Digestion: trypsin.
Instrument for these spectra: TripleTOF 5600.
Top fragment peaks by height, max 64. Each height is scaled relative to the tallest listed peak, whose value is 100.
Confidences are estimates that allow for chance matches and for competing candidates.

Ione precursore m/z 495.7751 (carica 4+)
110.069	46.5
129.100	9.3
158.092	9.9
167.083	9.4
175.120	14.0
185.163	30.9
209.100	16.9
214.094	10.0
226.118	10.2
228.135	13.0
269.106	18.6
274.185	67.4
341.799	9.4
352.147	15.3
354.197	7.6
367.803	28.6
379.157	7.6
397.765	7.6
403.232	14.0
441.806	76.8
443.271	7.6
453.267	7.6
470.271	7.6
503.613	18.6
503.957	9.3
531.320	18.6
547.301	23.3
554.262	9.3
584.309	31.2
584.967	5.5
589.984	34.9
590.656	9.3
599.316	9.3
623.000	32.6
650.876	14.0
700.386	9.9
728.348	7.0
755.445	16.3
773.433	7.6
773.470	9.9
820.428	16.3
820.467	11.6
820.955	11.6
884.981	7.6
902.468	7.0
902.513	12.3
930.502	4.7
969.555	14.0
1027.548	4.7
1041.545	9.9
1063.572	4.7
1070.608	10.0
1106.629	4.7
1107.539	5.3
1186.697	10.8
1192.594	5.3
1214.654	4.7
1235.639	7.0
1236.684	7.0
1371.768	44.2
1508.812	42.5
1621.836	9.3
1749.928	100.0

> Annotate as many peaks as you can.
1749.928 (y14-H2O+), 274.185 (y2+), 110.069 (imm(H)), 1371.768 (y11+), 1508.812 (y12+), 589.984 (y14+++), 623.000 (y15+++), 185.163 (a2+), 547.301 (y13+++), 269.106 (int. MH), 503.613 (y12+++), 531.320 (y4+), 755.445 (y6-H2O+), 820.428 (y13++), 175.120 (y1+), 403.232 (y3+), 650.876 (y10++), 228.135 (int. VQ), 1186.697 (y9+), 158.092 (y1-NH3+), 1621.836 (y13-H2O+)

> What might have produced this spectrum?
IVQMHANKREEIKEVR
Estimated confidence: 99%

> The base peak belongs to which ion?
The peak at m/z 1749.928 is y14-H2O+: the last 14 residues (QMHANKREEIKEVR), charge 1+ after loss of water.

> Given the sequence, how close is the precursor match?
We calculate m/z 495.7756, so the error is -1.1 ppm.